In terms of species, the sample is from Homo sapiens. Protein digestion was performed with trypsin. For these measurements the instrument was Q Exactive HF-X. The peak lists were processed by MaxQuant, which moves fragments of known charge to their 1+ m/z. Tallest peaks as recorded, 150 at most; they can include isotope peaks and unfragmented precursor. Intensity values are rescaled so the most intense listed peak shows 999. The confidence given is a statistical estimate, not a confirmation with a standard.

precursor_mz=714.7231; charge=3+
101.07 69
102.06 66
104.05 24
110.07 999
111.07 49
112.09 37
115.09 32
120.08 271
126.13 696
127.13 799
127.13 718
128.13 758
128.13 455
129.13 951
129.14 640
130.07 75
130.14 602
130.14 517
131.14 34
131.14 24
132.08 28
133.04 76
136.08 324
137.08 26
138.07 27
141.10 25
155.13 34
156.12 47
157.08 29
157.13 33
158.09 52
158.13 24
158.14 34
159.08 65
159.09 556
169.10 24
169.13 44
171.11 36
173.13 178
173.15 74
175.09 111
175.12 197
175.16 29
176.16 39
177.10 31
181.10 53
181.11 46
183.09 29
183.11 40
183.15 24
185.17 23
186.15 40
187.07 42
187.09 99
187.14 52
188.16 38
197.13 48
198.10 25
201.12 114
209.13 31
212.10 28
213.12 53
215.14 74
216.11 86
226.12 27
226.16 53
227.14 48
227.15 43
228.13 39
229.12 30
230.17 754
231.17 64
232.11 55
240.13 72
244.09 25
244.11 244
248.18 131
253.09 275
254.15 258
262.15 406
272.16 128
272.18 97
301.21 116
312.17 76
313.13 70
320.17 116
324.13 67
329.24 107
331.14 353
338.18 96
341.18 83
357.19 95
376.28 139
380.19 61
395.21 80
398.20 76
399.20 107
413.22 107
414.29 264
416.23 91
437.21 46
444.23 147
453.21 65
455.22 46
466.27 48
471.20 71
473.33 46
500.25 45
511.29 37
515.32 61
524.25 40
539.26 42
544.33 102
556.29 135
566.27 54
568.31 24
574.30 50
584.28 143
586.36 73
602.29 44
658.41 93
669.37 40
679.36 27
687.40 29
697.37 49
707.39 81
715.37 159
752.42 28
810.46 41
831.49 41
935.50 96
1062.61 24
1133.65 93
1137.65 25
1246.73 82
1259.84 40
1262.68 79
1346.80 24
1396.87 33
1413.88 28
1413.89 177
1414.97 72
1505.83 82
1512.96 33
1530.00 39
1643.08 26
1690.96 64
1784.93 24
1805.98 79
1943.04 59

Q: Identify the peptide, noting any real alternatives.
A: SLHDALC(cam)VLAQTVK(tmt)DSR - 99%

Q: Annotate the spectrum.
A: 101.07 imm. Q; 110.07 imm. H; 111.07 imm. H 13C; 112.09 imm. R-NH3; 126.13 reporter; 127.13 reporter; 127.13 reporter; 128.13 reporter; 128.13 reporter; 129.13 reporter; 129.14 reporter; 130.14 reporter; 130.14 reporter; 131.14 reporter; 131.14 reporter; 133.04 imm. C(cam); 158.09 y1-NH3; 173.13 a2; 175.12 y1; 183.11 b2-H2O; 201.12 b2; 230.17 cleaved tag; 231.17 cleaved tag 13C; 262.15 y2; 320.17 b3-H2O; 324.13 int. HDA; 338.18 b3; 437.21 int. LHDA; 444.23 int. ALC(cam)V; 453.21 b4; 524.25 b5; 1062.61 y7; 1133.65 y8; 1246.73 y9; 1505.83 y11

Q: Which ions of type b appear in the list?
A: b2, b3, b4 and b5.

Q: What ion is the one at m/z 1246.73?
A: At m/z 1246.73 the ion is y9, which denotes the last 9 residues (LAQTVKDSR), charge 1+.